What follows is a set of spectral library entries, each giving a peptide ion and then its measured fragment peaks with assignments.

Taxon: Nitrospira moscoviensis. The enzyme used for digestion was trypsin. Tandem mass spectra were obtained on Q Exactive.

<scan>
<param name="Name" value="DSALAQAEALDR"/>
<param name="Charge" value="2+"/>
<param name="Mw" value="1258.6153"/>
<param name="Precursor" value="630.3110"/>
<peaks>
<p peak_mz="88.404" ab="0.082"/>
<p peak_mz="104.209" ab="0.077"/>
<p peak_mz="108.974" ab="0.069"/>
<p peak_mz="153.600" ab="0.113"/>
<p peak_mz="173.649" ab="0.078"/>
<p peak_mz="175.118" ab="0.394" ion="y1"/>
<p peak_mz="185.055" ab="0.541" ion="b2-H2O"/>
<p peak_mz="185.128" ab="0.159" ion="internal AL"/>
<p peak_mz="200.101" ab="0.098" ion="internal AQ"/>
<p peak_mz="203.065" ab="0.118" ion="b2"/>
<p peak_mz="207.122" ab="0.082"/>
<p peak_mz="215.138" ab="0.155"/>
<p peak_mz="228.097" ab="0.102"/>
<p peak_mz="243.132" ab="0.147"/>
<p peak_mz="256.092" ab="1.000" ion="b3-H2O"/>
<p peak_mz="274.101" ab="0.701" ion="b3"/>
<p peak_mz="392.778" ab="0.094"/>
<p peak_mz="474.264" ab="0.305" ion="y4"/>
<p peak_mz="552.445" ab="0.091"/>
<p peak_mz="599.567" ab="0.099"/>
<p peak_mz="603.304" ab="0.233" ion="y5"/>
<p peak_mz="674.339" ab="0.346" ion="y6"/>
<p peak_mz="717.139" ab="0.105"/>
<p peak_mz="785.367" ab="0.197" ion="y7-NH3"/>
<p peak_mz="802.392" ab="0.377" ion="y7"/>
<p peak_mz="873.432" ab="0.744" ion="y8"/>
<p peak_mz="902.116" ab="0.095"/>
<p peak_mz="986.505" ab="0.115" ion="y9"/>
<p peak_mz="988.520" ab="0.105"/>
</peaks>
</scan>
Conf.: 99%